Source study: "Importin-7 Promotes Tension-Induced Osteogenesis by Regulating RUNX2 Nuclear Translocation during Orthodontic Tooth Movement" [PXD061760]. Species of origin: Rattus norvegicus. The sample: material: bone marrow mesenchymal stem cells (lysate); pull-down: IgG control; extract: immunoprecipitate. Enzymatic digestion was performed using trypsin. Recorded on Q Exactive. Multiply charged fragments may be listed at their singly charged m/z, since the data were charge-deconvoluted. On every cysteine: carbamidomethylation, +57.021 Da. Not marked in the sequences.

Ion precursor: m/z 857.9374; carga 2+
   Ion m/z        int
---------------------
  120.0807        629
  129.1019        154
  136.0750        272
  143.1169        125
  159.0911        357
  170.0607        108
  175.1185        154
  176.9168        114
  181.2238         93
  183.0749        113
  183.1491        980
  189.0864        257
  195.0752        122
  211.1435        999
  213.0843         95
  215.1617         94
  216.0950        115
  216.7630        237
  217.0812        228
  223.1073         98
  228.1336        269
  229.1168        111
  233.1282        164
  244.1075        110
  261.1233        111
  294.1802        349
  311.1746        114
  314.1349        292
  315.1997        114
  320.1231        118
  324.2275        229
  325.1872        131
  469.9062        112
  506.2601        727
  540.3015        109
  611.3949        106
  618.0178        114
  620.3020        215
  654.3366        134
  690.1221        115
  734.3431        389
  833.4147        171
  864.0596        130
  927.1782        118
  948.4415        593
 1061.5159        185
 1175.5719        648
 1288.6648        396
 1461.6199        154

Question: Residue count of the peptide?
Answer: Length: 15 residues.

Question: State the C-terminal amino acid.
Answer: It is lysine (K).

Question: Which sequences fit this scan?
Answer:
  SEPLINLDVNNPDFK, probability 99%

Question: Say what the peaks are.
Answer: 120.0807 imm. F | 129.1019 y1-H2O | 183.1491 int PL-CO | 189.0864 a2 | 211.1435 int PL | 213.0843 int PD | 217.0812 b2 | 228.1336 int IN | 229.1168 int LD | 294.1802 y2 | 314.1349 b3 | 324.2275 int PLI | 506.2601 y4 | 540.3015 b5 | 620.3020 y5 | 654.3366 b6 | 734.3431 y6 | 833.4147 y7 | 948.4415 y8 | 1061.5159 y9 | 1175.5719 y10 | 1288.6648 y11

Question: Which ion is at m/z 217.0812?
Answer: Ion b2 is the peak at m/z 217.0812: the first 2 residues (SE), charge 1+.

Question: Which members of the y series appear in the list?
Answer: y2, y4, y5, y6, y7, y8, y9, y10 and y11.

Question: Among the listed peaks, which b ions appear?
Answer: b2, b3, b5 and b6.